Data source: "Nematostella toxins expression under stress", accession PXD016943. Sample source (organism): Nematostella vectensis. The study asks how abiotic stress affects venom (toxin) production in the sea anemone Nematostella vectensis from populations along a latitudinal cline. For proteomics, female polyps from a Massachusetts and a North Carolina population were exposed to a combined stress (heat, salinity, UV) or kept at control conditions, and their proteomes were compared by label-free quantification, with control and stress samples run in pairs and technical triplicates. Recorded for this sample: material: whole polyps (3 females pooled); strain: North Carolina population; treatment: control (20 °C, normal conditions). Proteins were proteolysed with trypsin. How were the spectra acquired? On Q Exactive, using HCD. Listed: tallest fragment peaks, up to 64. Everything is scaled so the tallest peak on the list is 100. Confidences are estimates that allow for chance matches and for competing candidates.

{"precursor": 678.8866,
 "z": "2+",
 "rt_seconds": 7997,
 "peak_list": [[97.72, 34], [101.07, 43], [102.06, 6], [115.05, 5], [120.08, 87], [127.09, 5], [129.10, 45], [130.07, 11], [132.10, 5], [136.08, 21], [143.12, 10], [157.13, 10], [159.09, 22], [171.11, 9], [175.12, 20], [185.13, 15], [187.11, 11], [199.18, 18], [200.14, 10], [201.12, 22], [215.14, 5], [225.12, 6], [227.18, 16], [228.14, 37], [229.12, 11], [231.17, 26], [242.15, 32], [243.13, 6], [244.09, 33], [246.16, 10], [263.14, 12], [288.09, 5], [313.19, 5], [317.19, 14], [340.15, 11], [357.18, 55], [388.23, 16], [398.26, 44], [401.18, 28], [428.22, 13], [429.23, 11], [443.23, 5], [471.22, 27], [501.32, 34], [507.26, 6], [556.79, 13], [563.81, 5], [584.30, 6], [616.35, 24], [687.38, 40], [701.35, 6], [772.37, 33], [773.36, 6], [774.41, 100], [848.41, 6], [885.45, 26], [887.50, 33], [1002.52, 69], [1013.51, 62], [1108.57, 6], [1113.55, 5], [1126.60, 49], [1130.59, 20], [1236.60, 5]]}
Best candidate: KWDLGDGIQLIV
Conf.: 55%
Peak labels:
231.17 y2 +IV
772.37 b7
885.45 b8 +I
443.23 b8²⁺
1013.51 b9 +Q
507.26 b9²⁺
1126.60 b10 +L
563.81 b10²⁺
101.07 imm(Q)
159.09 imm(W)